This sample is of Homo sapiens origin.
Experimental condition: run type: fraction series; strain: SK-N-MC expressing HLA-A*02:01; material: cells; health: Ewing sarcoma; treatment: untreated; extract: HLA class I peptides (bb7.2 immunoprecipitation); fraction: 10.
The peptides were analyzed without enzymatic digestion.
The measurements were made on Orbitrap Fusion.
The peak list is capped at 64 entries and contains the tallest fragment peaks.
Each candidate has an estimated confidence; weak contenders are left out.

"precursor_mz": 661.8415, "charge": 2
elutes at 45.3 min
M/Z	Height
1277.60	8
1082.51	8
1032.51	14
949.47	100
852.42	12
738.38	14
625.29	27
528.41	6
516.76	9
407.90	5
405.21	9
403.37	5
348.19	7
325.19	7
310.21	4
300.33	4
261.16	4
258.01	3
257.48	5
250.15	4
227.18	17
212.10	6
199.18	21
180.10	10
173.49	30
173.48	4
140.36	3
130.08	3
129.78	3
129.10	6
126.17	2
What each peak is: 261.16 is y2, 348.19 is y3, 405.21 is y4, 625.29 is y6, 738.38 is y7, 852.42 is y8, 949.47 is y9, 227.18 is b2, 129.10 is y1-H2O, 1032.51 is y10-CH4SO, 310.21 is b3-CH4SO, 199.18 is a2, 212.10 is internal-PN, 325.19 is internal-PNI
Assignment: ILM(+15.99)PNIGYGSNK, 99%
Calculated monoisotopic mass: 1321.6700 Da
Precursor error: -1.2 ppm
Cleavages seen: 8 of 11
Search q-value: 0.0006